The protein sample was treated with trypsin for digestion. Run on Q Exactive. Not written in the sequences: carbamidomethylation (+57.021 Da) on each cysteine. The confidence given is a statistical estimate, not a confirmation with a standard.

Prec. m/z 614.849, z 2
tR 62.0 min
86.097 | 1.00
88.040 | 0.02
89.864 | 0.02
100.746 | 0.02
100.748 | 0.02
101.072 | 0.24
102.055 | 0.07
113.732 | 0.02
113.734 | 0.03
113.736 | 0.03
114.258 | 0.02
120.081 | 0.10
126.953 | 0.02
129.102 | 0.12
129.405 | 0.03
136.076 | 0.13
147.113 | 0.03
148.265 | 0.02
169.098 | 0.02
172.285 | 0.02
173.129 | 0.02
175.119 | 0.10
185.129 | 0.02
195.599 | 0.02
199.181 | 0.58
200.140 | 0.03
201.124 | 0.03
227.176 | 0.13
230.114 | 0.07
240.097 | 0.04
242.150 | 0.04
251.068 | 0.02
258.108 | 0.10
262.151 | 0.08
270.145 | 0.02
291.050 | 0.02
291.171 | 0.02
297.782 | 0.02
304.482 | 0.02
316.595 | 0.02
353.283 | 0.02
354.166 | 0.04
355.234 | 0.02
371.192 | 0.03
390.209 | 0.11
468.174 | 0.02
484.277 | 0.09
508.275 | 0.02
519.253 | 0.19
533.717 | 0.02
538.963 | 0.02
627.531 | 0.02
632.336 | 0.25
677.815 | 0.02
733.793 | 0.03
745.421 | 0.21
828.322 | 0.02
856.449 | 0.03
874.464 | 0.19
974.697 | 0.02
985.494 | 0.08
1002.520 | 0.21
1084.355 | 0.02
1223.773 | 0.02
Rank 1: LIQEIIEQSR
ID confidence: 99%
Modifications: none
Elemental formula: C53H93N15O18
Intensity explained: 76%
Precursor neutral mass: 1227.683 Da
Stretches of unproven order: none
Peak assignments:
| m/z | ion |
|---|---|
| 175.119 | y1 |
| 262.151 | y2 |
| 390.209 | y3 |
| 519.253 | y4 |
| 632.336 | y5 |
| 745.421 | y6 |
| 874.464 | y7 |
| 1002.520 | y8 |
| 227.176 | b2 |
| 355.234 | b3 |
| 484.277 | b4 |
| 856.449 | y7-H2O |
| 985.494 | y8-NH3 |
| 199.181 | a2 |
| 230.114 | QE-CO internal |
| 240.097 | QE-H2O internal |
| 242.150 | IQ internal |
| 258.108 | QE internal |
| 371.192 | IQE internal |
| 86.097 | Imm-L/I |
| 101.072 | Imm-Q |
| 102.055 | Imm-E |